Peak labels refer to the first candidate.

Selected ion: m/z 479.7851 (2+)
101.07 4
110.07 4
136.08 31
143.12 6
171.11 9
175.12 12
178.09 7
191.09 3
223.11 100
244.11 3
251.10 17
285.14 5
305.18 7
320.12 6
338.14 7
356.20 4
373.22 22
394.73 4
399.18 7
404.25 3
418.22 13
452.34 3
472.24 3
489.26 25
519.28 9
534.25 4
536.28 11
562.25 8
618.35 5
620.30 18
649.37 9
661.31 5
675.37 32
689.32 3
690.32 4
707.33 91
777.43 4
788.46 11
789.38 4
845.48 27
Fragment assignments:
mz,ion
143.12,a2
171.11,b2
305.18,y3
394.73,y8^2
404.25,y4
519.28,y5
618.35,y6
675.37,y7
788.46,y8
845.48,y9
Interpretation: LGLGVDVTGK - secure
PTMs: none
Explained intensity: 21%
Bond coverage: 7 of 9
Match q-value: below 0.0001
Neutral mass: 957.556 Da
Stretches of unproven order: T8-K10
Likely interfering peptide: FHNYVQLYPTR [z=3] - y1 175.12, b2 285.14, y3 373.22, b3 399.18, y4 536.28, b4 562.25, y5 649.37, b5 661.31, y6 777.43

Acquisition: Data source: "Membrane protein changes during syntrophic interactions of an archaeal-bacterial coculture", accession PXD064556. Organisms in this study: Nitratidesulfovibrio vulgaris str. Hildenborough and Methanococcus maripaludis S2. Recorded for this sample: material: whole cells; medium: CCMA medium, anaerobic, 37 °C; time: stationary phase. The sample was digested using trypsin. The peptide ions were fragmented by HCD; the mass spectrometer was Orbitrap Exploris 480.